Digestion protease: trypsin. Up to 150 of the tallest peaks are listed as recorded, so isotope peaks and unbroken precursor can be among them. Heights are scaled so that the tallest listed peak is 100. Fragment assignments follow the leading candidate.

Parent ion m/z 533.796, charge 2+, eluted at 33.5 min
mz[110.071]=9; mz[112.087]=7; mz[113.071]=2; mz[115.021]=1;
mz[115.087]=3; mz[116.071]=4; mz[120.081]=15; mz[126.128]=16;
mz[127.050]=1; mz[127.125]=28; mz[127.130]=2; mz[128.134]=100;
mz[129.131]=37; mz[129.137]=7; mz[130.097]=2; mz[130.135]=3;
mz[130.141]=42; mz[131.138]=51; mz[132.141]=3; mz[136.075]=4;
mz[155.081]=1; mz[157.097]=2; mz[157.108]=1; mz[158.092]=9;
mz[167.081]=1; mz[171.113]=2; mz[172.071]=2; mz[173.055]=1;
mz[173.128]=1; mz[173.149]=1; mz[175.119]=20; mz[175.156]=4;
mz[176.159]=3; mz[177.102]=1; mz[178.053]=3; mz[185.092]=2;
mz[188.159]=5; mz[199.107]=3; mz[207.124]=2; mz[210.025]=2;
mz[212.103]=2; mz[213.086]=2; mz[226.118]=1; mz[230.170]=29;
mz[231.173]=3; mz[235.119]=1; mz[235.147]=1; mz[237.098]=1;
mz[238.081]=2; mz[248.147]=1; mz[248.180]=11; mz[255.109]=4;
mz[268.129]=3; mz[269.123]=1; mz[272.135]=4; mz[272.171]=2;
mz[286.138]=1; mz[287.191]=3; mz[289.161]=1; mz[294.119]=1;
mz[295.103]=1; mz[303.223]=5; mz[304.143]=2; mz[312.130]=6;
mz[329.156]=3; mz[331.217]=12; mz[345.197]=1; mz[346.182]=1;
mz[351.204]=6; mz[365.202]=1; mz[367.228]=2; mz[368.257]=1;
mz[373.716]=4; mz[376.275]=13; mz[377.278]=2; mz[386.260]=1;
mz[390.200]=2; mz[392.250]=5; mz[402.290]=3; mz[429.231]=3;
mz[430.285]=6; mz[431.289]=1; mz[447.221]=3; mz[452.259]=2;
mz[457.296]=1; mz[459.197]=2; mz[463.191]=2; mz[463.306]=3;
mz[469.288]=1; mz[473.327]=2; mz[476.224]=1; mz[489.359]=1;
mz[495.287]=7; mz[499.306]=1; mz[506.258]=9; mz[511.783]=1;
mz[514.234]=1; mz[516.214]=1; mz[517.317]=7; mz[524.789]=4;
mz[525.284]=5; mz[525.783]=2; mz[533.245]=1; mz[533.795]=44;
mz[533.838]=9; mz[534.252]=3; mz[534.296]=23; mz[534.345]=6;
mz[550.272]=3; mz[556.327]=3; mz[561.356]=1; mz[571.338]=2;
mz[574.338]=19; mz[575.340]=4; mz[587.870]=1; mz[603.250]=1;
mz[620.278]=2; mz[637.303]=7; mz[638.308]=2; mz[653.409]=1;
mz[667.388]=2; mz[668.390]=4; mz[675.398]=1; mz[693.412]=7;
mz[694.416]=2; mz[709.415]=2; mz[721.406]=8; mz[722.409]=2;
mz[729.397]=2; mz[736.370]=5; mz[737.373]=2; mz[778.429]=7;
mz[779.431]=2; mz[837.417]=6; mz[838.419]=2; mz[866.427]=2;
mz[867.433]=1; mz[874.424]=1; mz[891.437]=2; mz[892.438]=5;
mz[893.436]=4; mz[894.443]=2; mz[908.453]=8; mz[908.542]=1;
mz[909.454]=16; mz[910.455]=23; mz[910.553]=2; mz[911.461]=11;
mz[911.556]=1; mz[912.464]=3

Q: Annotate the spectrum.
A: 175.119 y1, 289.161 y2, 346.182 y3, 550.272 y5, 637.303 y6, 736.370 y7, 331.217 b1, 430.285 b2, 517.317 b3, 574.338 b4, 721.406 b5, 778.429 b6, 157.108 y1-H2O, 158.092 y1-NH3, 272.135 y2-NH3, 329.156 y3-NH3, 476.224 y4-NH3, 620.278 y6-NH3, 499.306 b3-H2O, 556.327 b4-H2O, 303.223 a1, 402.290 a2, 693.412 a5, 524.789 parent-H2O²⁺, 525.284 parent-NH3²⁺, 533.795 parent²⁺, 112.087 imm(R-NH3), 120.081 imm(F), 230.170 whole tag, 126.128 reporter, 127.125 reporter, 127.130 reporter, 128.134 reporter, 129.131 reporter, 129.137 reporter, 130.135 reporter, 130.141 reporter, 131.138 reporter, 132.141 reporter isotope, 231.173 whole tag isotope, 431.289 b2 isotope, 525.783 parent-NH3²⁺ isotope, 534.296 parent²⁺ isotope, 575.340 b4 isotope, 638.308 y6 isotope, 694.416 a5 isotope, 722.409 b5 isotope, 737.373 y7 isotope, 779.431 b6 isotope

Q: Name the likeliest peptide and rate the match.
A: (+229.16)-TVSGFGNR
Confidence in the match: 0.99